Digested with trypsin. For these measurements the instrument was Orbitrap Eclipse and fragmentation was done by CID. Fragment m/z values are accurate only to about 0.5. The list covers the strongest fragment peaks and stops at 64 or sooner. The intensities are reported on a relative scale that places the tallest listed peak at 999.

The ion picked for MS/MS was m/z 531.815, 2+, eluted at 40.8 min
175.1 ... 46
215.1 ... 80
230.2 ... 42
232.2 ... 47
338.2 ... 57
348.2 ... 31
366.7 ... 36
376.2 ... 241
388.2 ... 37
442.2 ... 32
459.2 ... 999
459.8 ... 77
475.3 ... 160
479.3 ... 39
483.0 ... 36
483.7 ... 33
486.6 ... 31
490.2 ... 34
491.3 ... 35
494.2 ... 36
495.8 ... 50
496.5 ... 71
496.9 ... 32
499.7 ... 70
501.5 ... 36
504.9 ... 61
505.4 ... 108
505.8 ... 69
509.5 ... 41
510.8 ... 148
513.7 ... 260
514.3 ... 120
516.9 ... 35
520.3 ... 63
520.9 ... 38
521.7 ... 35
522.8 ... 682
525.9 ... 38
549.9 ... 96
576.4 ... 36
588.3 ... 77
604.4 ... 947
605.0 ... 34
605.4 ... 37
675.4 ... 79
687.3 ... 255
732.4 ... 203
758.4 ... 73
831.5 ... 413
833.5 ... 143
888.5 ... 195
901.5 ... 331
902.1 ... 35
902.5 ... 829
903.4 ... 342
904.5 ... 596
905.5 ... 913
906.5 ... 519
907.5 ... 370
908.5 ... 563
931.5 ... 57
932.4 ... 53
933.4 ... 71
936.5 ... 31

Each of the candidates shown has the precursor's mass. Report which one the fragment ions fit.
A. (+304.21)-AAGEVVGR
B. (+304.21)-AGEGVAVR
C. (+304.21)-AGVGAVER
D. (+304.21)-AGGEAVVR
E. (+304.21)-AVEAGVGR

Answer: E
Matched b and y ion counts: 7 for A, 5 for B, 4 for C, 5 for D and 14 for E.

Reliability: firm, 99%
Marked peaks: {"y5": 459.2, "b3": 604.4, "prec-H2O^2": 522.8, "b6": 831.5, "y7": 687.3, "b1": 376.2, "b5": 732.4, "b7": 888.5, "b2": 475.3, "y2-NH3": 215.1, "b4": 675.4, "y6": 588.3, "y2": 232.2, "y1": 175.1, "y5^2": 230.2, "y4": 388.2, "a3": 576.4, "y5-NH3": 442.2, "a1": 348.2}